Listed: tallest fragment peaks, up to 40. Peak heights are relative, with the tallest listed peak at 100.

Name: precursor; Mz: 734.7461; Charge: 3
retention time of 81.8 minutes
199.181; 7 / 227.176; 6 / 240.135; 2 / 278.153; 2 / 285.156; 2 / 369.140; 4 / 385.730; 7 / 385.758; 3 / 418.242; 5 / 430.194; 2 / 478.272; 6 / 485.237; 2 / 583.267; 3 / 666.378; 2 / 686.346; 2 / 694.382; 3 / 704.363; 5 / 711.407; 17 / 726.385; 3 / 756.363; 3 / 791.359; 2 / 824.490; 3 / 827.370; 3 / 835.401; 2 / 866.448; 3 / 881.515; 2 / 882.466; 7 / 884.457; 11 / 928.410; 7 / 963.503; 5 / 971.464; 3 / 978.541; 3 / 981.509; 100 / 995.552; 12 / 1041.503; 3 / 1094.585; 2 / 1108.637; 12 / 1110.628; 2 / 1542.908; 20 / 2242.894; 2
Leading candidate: LLAEANVIGNLLPGTTFSLMK (confidence 99%)
Chemical formula: C100H168N24O29S; Bond coverage: 11 of 20; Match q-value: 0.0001; Source protein: Imidazolonepropionase (hutI, A0A0B7H2H9); Residues: 284-304
What each peak is: 278.153 [y2 +MK], 478.272 [y4 +SL], 726.385 [y6 +TF], 884.457 [y8 +GT], 981.509 [y9 +P], 1094.585 [y10 +L], 227.176 [b2 +LL], 711.407 [b7], 824.490 [b8 +I], 881.515 [b9 +G], 995.552 [b10 +N], 1108.637 [b11 +L], 866.448 [y8-H2O], 963.503 [y9-H2O], 694.382 [b7-NH3], 199.181 [a2], 285.156 [int(ANV)]

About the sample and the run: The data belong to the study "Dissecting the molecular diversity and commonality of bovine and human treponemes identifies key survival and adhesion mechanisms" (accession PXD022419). The sample: organism: Treponema phagedenis; material: cell pellet. The digestion used trypsin. Spectra were acquired on Q Exactive.